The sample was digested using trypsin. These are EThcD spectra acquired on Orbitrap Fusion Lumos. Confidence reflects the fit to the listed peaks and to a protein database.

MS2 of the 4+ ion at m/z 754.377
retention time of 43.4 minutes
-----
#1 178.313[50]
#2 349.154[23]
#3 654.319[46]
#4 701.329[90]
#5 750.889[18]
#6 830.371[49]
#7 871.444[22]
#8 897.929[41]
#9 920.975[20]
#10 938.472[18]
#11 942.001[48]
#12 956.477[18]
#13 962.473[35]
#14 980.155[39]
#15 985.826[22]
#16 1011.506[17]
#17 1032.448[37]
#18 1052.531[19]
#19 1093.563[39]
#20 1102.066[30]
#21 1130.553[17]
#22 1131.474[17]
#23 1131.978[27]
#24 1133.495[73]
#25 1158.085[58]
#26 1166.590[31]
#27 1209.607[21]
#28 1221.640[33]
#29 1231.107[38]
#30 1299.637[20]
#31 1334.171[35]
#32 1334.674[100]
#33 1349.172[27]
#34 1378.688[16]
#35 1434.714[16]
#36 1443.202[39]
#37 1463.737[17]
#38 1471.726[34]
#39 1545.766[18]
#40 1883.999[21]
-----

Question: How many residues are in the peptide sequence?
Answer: Peptide length = 28 residues.

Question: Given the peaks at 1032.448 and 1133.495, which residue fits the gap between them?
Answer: Gap of 101.047 observed, consistent with residue mass 101.048 for threonine (T).

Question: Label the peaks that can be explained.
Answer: c3 at 349.15 | c7 at 701.33 | c8 at 830.37 | y24^3 at 871.44 | c17^2 at 897.93 | z17^2 at 942.00 | z27^3 at 956.48 | c27^3 at 962.47 | z9 at 1011.51 | c10 at 1032.45 | c20^2 at 1052.53 | c21^2 at 1102.07 | c11 at 1133.50 | c22^2 at 1166.59 | y22^2 at 1209.61 | z11 at 1221.64 | c23^2 at 1231.11 | c24^2 at 1299.64 | z25^2 at 1334.17 | z25^2 iso1 at 1334.67 | c25^2 at 1349.17 | c27^2 at 1443.20 | c14 at 1471.73 | z14+H at 1545.77 | z17+H at 1884.00

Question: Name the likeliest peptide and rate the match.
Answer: MAEAPPSEAMTLPKDAHIPVVEEHVMGK
Assignment confidence: high

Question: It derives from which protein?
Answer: Microtubule-associated protein 2 (MAP2, P11137), residues 379 to 406.

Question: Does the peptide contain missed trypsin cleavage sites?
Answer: 1 left uncut: after K14.

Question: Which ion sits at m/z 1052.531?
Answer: The peak at m/z 1052.531 is the ion c20^2, which here means the first 20 residues (MAEAPPSEAMTLPKDAHIPV), charge 2+.